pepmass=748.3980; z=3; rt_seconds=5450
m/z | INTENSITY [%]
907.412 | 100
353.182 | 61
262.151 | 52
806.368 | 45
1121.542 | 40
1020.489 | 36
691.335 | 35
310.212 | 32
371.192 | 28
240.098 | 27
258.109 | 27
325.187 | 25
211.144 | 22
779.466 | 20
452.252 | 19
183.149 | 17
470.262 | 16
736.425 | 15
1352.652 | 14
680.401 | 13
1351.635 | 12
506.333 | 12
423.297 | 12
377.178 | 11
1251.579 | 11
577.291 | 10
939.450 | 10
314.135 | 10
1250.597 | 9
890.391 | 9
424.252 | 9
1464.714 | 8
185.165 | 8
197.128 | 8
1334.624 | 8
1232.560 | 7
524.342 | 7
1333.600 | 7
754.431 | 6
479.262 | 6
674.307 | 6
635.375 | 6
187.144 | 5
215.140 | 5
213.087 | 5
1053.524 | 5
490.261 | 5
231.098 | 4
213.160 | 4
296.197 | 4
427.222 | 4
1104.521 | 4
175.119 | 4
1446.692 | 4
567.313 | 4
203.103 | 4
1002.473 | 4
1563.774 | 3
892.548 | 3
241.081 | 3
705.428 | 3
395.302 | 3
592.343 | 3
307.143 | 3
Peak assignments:
175.119 y1
183.149 PI-CO internal
185.165 IV-CO internal
187.144 LT-CO internal
197.128 VP internal
203.103 TE-CO internal
211.144 PI internal
213.087 TE-H2O internal
213.160 IV internal
215.140 LT internal
231.098 TE internal
240.098 b2-H2O
241.081 b2-NH3
258.109 b2
262.151 y2
310.212 IVP internal
353.182 b3-H2O
371.192 b3
377.178 y3
423.297 IVPI internal
452.252 b4-H2O
470.262 b4
490.261 y4
524.342 PIVLT internal
567.313 b5
577.291 y5
674.307 y6-NH3
680.401 b6
691.335 y6
779.466 b7
806.368 y7
890.391 y8-NH3
892.548 b8
907.412 y8
1002.473 y9-H2O
1020.489 y9
1104.521 y10-NH3
1121.542 y10
1232.560 y11-H2O
1250.597 y11
1334.624 y12-NH3
1351.635 y12
1446.692 y13-H2O
1464.714 y13
1563.774 y14
Peptide candidates:
#1 EQIVPIVLTETLTDNSIDSR [0.99]
Formula: C96H163N25O36
Calculated monoisotopic mass: 2242.1693 Da
Precursor error: +1.3 ppm
Explained intensity: 83%
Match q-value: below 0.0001
Protein match: SYO1-like TPR repeats domain-containing protein (SMACR_04804, A0A8S9A4B4)
Location: 75-94
Measured neutral mass: 2242.172 Da
Order taken from the database: E1-Q2

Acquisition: The sample analysed here came from Sordaria macrospora. Conditions of this sample: strain: R19027 (wild type); genotype: wild type; genome: PRJNA391581; material: mycelium; time: 7 days; medium: BMM liquid medium; method: trypsin digestion, pH 8. The sample was digested using trypsin.